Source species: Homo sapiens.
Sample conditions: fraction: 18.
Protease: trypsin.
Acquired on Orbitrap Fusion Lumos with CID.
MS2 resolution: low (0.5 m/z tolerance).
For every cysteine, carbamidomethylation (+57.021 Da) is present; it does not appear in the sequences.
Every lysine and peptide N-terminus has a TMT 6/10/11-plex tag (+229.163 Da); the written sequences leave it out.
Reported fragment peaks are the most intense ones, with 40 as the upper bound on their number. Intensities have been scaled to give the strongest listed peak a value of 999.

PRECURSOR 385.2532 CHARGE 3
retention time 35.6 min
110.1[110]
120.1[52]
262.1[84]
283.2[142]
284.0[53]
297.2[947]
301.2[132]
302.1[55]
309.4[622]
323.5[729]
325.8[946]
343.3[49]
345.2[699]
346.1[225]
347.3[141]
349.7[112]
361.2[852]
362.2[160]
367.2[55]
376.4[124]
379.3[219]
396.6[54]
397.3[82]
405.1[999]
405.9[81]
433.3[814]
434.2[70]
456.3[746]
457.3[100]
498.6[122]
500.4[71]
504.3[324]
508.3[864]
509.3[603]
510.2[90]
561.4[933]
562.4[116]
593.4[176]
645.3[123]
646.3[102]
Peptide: IIHGAGK 0.99
Calculated mass: 1152.7385 Da; Precursor error: -0.6 ppm; Cleavages seen: 6 of 6; From protein: Zinc finger and BTB domain-containing protein 7B (ZBTB7B, O15156); Location: 354-360; Protein's organism: Homo sapiens; Precursor neutral mass: 1152.738 Da
Labelled peaks: 110.1 -> Imm-H; 297.2 -> b3^2; 325.8 -> b4^2; 343.3 -> b1; 349.7 -> y5^2; 361.2 -> b5^2; 376.4 -> y1; 379.3 -> parent-18^3; 433.3 -> y2; 434.2 -> y2 isotope; 456.3 -> b2; 457.3 -> b2 isotope; 504.3 -> y3; 561.4 -> y4; 562.4 -> y4 isotope; 593.4 -> b3